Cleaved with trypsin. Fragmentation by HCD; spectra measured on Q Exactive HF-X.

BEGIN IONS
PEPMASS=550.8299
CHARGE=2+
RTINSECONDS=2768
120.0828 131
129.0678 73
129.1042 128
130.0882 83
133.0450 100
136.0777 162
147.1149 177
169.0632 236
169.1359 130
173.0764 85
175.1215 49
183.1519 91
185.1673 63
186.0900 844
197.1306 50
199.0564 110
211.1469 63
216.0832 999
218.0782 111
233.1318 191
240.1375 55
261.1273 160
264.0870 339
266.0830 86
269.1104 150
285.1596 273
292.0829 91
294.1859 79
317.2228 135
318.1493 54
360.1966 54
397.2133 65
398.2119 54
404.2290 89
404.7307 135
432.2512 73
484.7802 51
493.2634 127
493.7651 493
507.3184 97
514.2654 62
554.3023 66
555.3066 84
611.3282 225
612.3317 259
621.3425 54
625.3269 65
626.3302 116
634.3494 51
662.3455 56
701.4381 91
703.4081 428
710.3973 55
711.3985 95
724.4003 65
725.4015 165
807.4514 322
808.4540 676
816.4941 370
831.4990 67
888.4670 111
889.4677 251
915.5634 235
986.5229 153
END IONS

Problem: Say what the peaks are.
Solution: 147.1149 = y1 +K, 317.2228 = y3 +GL, 432.2512 = y4 +D, 703.4081 = y7 +GTI, 816.4941 = y8 +L, 915.5634 = y9 +V, 186.0900 = b2 +GQ, 285.1596 = b3 +V, 129.1042 = y1-H2O, 130.0882 = y1-NH3, 169.0632 = b2-NH3

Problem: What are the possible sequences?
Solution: GQVLGTIDGLK (0.99)

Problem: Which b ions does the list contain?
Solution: b2 and b3.

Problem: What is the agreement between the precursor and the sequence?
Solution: The m/z should be 550.8191 in theory, so the error is +19.5 ppm.

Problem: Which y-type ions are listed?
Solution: y1, y3, y4, y7, y8 and y9.